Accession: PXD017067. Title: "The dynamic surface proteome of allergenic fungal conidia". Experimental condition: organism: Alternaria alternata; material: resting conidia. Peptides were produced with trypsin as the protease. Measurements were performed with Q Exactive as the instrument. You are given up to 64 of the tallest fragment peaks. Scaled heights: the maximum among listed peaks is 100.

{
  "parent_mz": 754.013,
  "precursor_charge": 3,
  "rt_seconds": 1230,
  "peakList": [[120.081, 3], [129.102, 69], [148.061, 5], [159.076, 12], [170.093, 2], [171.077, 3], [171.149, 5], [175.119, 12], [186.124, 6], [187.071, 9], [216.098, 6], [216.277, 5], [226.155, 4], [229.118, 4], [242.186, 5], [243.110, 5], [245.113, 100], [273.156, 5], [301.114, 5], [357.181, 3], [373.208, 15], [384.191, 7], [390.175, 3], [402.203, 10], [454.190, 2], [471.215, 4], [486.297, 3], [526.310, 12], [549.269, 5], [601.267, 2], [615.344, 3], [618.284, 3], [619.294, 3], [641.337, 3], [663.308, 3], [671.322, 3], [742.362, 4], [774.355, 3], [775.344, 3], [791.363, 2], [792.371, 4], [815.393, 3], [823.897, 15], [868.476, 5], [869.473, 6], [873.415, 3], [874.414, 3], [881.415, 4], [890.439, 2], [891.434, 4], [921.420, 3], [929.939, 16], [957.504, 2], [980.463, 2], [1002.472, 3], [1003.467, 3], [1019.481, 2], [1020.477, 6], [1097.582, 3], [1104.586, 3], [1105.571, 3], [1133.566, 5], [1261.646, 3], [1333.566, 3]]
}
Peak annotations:
* 175.119 = y1
* 526.310 = y4
* 641.337 = y5
* 742.362 = y12++
* 823.897 = y13++
* 881.415 = y14++
* 929.939 = y15++
* 980.463 = y16++
* 187.071 = b2
* 301.114 = b3
* 815.393 = y13-NH3++
* 921.420 = y15-NH3++
* 159.076 = a2
* 384.191 = int ANTP
Peptide matches: {"DANTPDYSLNRENEDTLHR": "99%"}
PTMs: none; Calculated mass: 2259.0152 Da; Share of listed intensity explained: 23%; Bond coverage: 9 of 18; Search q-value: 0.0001; Neutral mass: 2259.017 Da; Peptide ends: one end was not made by the enzyme